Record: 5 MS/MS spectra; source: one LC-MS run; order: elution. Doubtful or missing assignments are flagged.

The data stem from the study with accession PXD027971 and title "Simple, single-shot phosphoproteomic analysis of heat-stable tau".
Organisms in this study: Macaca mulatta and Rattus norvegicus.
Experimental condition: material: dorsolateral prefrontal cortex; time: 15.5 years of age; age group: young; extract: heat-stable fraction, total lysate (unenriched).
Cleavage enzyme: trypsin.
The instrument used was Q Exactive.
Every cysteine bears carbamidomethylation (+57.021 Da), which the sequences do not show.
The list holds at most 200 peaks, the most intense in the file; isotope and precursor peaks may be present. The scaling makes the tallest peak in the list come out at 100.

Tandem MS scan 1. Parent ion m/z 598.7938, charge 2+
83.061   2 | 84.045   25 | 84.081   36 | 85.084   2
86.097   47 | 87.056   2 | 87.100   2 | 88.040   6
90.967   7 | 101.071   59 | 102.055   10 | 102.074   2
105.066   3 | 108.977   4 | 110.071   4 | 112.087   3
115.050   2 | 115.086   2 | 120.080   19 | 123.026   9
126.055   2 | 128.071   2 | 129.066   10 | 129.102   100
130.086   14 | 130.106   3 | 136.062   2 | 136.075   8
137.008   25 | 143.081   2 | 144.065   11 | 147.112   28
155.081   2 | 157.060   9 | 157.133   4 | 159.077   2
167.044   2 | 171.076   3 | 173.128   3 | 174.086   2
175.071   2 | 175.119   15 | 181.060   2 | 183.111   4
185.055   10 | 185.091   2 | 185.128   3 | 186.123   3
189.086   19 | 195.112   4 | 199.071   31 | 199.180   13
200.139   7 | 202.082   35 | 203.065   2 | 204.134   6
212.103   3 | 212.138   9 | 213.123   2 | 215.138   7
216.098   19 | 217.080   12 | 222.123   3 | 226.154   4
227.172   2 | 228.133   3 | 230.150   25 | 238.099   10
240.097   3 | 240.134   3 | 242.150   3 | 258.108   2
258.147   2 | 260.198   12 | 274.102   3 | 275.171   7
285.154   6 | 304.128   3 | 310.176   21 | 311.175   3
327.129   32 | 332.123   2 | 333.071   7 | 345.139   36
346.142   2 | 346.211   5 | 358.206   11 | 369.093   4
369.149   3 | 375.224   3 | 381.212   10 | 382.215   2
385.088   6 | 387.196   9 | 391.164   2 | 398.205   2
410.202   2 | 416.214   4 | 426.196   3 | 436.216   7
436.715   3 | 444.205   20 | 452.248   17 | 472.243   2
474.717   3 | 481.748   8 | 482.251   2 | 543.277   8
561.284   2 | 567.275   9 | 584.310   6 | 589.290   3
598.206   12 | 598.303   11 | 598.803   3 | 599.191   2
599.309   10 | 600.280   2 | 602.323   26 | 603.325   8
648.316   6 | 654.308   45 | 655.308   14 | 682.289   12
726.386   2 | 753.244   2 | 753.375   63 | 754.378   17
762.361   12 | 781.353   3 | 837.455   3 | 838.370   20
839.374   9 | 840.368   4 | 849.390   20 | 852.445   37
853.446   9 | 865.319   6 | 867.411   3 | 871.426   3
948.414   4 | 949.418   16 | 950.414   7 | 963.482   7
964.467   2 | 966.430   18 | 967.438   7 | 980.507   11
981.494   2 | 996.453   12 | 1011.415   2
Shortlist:
  N(+0.98)TQVVSDAAYK, 0.98
PTMs: deamidation on N1
Chemical formula: C51H81N13O20
Monoisotopic mass: 1195.5721 Da
Cleavages seen: 9 of 10
Order not fixed by the main ion series: N1-T2
Peaks accounted for:
y1 147.112
y2 310.176
y3 381.212
y4 452.248
y5 567.275
y6 654.308
y7 753.375
y8 852.445
y9 980.507
b2 217.080
b3 345.139
b4 444.205
b5 543.277
y1-H2O 129.102
y1-NH3 130.086
y9-NH3 963.482
y9-H2O(2+) 481.748
b2-H2O 199.071
b3-H2O 327.129
b4-H2O 426.196
a1 88.040
a2 189.086
a4 416.214
internal DAA 258.108
internal SDA 274.102
imm. Q-NH3 84.045
imm. K-NH3 84.081
imm. Q 101.071
imm. Y 136.075
imm. K-NH3 M+1 85.084
imm. Q M+1 102.074
y1-H2O M+1 130.106
b3 M+1 346.142
y3 M+1 382.215
y9-H2O(2+) M+1 482.251
y6 M+1 655.308
y7 M+1 754.378
y8 M+1 853.446

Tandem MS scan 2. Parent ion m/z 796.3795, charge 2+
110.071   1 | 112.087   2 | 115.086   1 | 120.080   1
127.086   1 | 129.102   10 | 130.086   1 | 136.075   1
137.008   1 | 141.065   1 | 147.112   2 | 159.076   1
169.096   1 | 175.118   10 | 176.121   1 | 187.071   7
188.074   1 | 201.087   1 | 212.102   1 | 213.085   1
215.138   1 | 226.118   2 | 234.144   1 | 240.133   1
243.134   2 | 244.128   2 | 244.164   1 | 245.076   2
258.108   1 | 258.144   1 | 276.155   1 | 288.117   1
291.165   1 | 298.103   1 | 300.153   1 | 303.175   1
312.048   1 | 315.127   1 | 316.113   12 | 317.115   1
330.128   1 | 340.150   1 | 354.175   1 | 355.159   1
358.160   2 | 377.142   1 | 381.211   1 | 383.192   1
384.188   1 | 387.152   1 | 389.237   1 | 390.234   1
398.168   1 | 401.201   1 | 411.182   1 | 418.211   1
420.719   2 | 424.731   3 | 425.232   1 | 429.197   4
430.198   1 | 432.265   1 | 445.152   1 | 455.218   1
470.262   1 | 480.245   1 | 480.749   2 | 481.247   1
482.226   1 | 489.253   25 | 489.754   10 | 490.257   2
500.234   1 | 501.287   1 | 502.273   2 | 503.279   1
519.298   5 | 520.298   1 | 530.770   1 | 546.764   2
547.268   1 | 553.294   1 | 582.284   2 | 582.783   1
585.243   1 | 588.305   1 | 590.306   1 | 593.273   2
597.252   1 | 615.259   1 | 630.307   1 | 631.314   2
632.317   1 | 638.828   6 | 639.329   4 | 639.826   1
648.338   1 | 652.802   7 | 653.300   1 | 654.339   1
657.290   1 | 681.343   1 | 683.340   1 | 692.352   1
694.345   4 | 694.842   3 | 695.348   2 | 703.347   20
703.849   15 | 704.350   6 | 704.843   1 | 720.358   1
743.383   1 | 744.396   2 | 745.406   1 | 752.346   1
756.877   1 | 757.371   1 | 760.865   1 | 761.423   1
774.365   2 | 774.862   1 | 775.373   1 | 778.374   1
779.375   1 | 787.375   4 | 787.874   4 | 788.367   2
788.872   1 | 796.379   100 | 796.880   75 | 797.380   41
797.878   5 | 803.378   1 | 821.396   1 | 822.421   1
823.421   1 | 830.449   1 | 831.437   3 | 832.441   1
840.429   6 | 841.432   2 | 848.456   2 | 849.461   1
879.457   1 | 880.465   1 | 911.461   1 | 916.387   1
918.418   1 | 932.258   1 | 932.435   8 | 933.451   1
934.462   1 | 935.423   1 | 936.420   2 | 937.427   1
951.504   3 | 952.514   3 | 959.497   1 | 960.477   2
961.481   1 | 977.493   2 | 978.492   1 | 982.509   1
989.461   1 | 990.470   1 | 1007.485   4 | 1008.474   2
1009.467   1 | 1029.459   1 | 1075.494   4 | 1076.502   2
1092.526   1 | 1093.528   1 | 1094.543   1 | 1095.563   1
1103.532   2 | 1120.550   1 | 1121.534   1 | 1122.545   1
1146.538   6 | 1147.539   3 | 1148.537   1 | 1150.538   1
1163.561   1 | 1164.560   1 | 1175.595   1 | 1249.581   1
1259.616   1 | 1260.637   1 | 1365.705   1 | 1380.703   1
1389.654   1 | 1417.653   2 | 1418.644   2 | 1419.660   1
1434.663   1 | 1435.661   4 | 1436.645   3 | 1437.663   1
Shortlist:
  ADQ(+0.98)LADESLESTRR, 0.99
PTMs: deamidation on Q3
Chemical formula: C63H106N20O28
Monoisotopic mass: 1590.7485 Da
Cleavages seen: 12 of 13
Order not fixed by the main ion series: T12-R13
Peaks accounted for:
y1 175.118
y3 432.265
y4 519.298
y5 648.338
y6 761.423
y7 848.456
y7(2+) 424.731
y8 977.493
y8(2+) 489.253
y9 1092.526
y9(2+) 546.764
y10 1163.561
y10(2+) 582.284
y11(2+) 638.828
y12(2+) 703.347
y13(2+) 760.865
b2 187.071
b3 316.113
b4 429.197
b5 500.234
b6 615.259
y4-H2O 501.287
y4-NH3 502.273
y5-NH3 631.314
y6-NH3 744.396
y7-H2O 830.449
y7-NH3 831.437
y8-NH3 960.477
y8-H2O(2+) 480.245
y9-NH3 1075.494
y10-NH3 1146.538
y11-NH3 1259.616
y11-NH3(2+) 630.307
y12-H2O(2+) 694.345
y13-NH3(2+) 752.346
b3-H2O 298.103
b4-H2O 411.182
b5-H2O 482.226
b6-H2O 597.252
a2 159.076
a3 288.117
a4 401.201
prec-H2O(2+) 787.375
prec(2+) 796.379
internal Q(+0.98)L-CO 215.138
internal Q(+0.98)L 243.134
internal DQ(+0.98) 245.076
internal LAD 300.153
internal DQ(+0.98)L 358.160
imm. R-NH3 112.087
y1 M+1 176.121
b2 M+1 188.074
b3 M+1 317.115
y7(2+) M+1 425.232
b4 M+1 430.198
y8-H2O(2+) M+1 480.749
y8-H2O(2+) M+2 481.247
y8(2+) M+1 489.754
y8(2+) M+2 490.257
y4-NH3 M+1 503.279
y4 M+1 520.298
y9(2+) M+1 547.268
y10(2+) M+1 582.783
y5-NH3 M+1 632.317
y11(2+) M+1 639.329
y11(2+) M+2 639.826
y12-H2O(2+) M+1 694.842
y12-H2O(2+) M+2 695.348
y12(2+) M+1 703.849
y12(2+) M+2 704.350
prec-H2O(2+) M+1 787.874
prec(2+) M+1 796.880
prec(2+) M+2 797.380
prec(2+) M+3 797.878
y7-NH3 M+1 832.441
y7 M+1 849.461
y8-NH3 M+1 961.481
y8 M+1 978.492
y9-NH3 M+1 1076.502
y9 M+1 1093.528
y10-NH3 M+1 1147.539
y10-NH3 M+2 1148.537
y10 M+1 1164.560

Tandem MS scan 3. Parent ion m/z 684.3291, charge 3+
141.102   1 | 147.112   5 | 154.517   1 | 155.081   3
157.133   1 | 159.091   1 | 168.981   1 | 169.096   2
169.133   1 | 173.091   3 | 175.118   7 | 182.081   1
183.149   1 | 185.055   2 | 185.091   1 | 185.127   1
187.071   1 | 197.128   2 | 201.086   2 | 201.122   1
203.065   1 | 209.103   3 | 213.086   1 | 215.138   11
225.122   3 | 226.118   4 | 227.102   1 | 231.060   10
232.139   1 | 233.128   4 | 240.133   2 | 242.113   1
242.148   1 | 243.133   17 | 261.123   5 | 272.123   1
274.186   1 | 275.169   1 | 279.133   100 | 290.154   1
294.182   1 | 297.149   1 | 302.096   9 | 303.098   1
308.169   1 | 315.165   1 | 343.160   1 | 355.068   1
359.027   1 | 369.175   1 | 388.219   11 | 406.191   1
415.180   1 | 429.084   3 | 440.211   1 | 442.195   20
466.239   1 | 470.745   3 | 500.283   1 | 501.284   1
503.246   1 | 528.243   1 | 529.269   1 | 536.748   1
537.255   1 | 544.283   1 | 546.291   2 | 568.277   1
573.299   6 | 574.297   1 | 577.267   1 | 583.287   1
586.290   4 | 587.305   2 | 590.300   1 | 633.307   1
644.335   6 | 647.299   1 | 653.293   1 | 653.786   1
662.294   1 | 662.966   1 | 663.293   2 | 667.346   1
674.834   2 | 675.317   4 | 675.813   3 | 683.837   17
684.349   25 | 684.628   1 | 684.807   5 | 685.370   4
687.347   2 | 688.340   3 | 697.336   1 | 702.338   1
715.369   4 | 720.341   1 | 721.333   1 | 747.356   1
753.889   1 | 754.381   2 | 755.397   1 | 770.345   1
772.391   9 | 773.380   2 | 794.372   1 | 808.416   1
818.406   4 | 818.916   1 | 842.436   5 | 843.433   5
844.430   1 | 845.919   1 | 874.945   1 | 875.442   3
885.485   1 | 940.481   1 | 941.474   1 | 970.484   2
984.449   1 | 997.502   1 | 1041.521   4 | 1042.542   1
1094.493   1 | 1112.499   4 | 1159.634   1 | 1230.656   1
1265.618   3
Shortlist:
  DDALELQSHAQSAPSPVER as its M+1 isotope, 0.90
PTMs: none
Chemical formula: C85H136N26O33
Monoisotopic mass: 2048.9763 Da
Cleavages seen: 13 of 18
Order not fixed by the main ion series: S8-H9, A13-P14, P16-E18
Peaks accounted for:
y1 175.118
y4 500.283
y5 587.305
y7 755.397
y8 842.436
y9 970.484
y10 1041.521
y12 1265.618
y12(2+) 633.307
y13(2+) 697.336
y14(2+) 753.889
y15(2+) 818.406
y16(2+) 874.945
b2 231.060
b3 302.096
b4 415.180
y6-NH3 667.346
y13-H2O(2+) 688.340
a2 203.065
b3 M+1 303.098
y4 M+1 501.284
y8 M+1 843.433
y8 M+2 844.430
y16(2+) M+1 875.442

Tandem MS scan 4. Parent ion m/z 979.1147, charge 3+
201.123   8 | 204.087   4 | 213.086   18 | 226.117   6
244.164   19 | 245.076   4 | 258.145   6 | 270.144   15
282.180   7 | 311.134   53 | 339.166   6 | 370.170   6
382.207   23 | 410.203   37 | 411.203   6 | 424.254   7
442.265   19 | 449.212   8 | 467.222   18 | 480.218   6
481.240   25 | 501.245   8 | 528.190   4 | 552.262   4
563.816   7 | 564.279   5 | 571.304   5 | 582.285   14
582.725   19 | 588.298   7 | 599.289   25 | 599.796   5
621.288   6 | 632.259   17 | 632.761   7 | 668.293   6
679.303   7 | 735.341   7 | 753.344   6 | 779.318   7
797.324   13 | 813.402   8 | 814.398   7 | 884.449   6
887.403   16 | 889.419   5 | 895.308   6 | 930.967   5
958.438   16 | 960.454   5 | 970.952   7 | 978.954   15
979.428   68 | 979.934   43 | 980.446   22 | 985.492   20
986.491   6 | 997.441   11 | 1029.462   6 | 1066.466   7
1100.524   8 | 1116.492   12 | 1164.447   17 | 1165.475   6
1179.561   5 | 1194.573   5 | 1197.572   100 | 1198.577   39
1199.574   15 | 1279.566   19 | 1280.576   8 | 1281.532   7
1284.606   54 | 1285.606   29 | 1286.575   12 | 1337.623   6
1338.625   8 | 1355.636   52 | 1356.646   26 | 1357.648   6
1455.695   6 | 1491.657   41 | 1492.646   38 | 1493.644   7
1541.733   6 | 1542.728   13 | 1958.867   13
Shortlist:
  Q(-17.03)AQVATGGGPGAPPGSQPDYSAAWAEYYR, 0.20
  QAQ(-17.03)VATGGGPGAPPGSQPDYSAAWAEYYR, 0.20
Peaks accounted for, taking the likeliest candidate:
y3 501.245
y6 887.403
y7 958.438
y8 1029.462
y9 1116.492
y10 1279.566
y12 1491.657
b3 311.134
b4 410.203
b5 481.240
b6 582.285
b9 753.344
b18 1541.733
b6-H2O 564.279
b7-H2O 621.288
b8-NH3 679.303
b9-H2O 735.341
b11-H2O 889.419
b12-H2O 960.454
a4 382.207
internal PGA 226.117
internal PPGS 339.166
internal PGSQ 370.170
internal PPGSQ 467.222
b4 M+1 411.203
y10 M+1 1280.576

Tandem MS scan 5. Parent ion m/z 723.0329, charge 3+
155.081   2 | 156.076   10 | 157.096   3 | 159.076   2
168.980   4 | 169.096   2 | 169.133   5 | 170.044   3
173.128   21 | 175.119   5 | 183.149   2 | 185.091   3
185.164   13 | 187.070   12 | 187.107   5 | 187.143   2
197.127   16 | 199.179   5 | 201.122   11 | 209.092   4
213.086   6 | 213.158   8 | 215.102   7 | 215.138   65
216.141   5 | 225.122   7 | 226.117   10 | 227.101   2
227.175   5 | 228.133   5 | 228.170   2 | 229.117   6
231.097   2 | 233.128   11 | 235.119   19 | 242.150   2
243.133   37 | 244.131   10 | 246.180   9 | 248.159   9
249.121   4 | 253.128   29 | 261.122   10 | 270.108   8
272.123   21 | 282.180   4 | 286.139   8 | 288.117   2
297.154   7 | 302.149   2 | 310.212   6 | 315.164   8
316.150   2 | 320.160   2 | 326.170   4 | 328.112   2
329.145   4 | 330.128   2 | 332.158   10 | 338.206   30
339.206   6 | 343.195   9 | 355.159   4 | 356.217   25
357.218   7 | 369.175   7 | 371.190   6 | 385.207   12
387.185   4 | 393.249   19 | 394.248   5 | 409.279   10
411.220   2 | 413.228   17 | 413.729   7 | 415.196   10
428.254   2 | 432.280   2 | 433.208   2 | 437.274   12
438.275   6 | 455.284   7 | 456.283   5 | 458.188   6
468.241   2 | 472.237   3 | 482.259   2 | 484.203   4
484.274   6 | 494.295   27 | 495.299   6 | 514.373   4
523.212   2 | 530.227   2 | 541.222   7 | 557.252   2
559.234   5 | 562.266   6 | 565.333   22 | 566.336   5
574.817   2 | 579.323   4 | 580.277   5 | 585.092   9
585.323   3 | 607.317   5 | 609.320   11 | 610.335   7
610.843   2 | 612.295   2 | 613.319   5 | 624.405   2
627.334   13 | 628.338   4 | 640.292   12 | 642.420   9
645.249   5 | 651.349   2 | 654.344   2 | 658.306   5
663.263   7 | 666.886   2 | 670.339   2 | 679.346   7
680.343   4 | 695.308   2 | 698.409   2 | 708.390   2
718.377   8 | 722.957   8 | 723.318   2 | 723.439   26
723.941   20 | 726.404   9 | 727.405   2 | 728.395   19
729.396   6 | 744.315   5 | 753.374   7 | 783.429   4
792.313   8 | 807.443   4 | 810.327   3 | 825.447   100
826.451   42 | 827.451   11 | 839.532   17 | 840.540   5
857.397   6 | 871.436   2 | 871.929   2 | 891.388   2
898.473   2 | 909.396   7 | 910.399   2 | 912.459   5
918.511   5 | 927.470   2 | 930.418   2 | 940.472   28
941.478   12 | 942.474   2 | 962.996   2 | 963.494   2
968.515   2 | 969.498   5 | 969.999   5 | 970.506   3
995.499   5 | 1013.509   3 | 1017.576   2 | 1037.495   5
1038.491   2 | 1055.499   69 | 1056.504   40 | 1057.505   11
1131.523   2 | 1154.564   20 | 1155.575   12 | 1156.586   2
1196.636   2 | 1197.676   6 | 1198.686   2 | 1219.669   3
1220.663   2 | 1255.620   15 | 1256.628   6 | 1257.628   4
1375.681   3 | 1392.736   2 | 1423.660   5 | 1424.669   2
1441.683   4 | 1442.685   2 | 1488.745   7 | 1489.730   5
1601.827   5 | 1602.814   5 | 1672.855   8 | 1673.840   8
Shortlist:
  EILVGDVGQ(+0.98)TVDDPYATFVK, 0.95
PTMs: deamidation on Q9
Chemical formula: C98H151N21O34
Monoisotopic mass: 2166.0732 Da
Cleavages seen: 16 of 19
Order not fixed by the main ion series: E1-I2, G5-D6, V19-K20
Peaks accounted for:
y2 246.180
y3 393.249
y3(2+) 197.127
y4 494.295
y5 565.333
y6 728.395
y7 825.447
y7(2+) 413.228
y8 940.472
y9 1055.499
y10 1154.564
y11 1255.620
y13 1441.683
b2 243.133
b3 356.217
b4 455.284
b6 627.334
b7 726.404
b8 783.429
b9 912.459
b10 1013.509
y2-H2O 228.170
y7-H2O 807.443
y9-H2O 1037.495
y13-H2O 1423.660
b2-H2O 225.122
b3-H2O 338.206
b4-H2O 437.274
b6-H2O 609.320
b7-H2O 708.390
b10-H2O 995.499
a2 215.138
a7 698.409
internal VG 157.096
internal GQ(+0.98)-CO 159.076
internal TV-CO 173.128
internal DP-CO 185.091
internal LV-CO 185.164
internal GQ(+0.98) 187.070
internal DV-CO 187.107
internal IL-CO 199.179
internal TV 201.122
internal DP 213.086
internal LV 213.158
internal DV 215.102
internal IL 227.175
internal Q(+0.98)T 231.097
internal PY-CO 233.128
internal TF 249.121
internal PY 261.122
internal GQ(+0.98)T-H2O 270.108
internal VGD 272.123
internal VGQ(+0.98) 286.139
internal GQ(+0.98)T 288.117
internal ATF-H2O 302.149
internal TVD 316.150
internal ATF 320.160
internal DDP 328.112
internal GDVG 329.145
internal VDD 330.128
internal PYA 332.158
internal VGDV 371.190
internal LVGD 385.207
internal VGQ(+0.98)T 387.185
internal PYAT 433.208
internal PYATF 580.277
internal PYATFV 679.346
a2 M+1 216.141
b3-H2O M+1 339.206
b3 M+1 357.218
y7(2+) M+1 413.729
b4-H2O M+1 438.275
y4 M+1 495.299
y5 M+1 566.336
b6 M+1 628.338
internal PYATFV M+1 680.343
b7 M+1 727.405
y6 M+1 729.396
y7 M+1 826.451
y7 M+2 827.451
y8 M+1 941.478
y8 M+2 942.474
y9-H2O M+1 1038.491
y9 M+1 1056.504
y9 M+2 1057.505
y10 M+1 1155.575
y10 M+2 1156.586
y11 M+1 1256.628
y11 M+2 1257.628
y13-H2O M+1 1424.669
y13 M+1 1442.685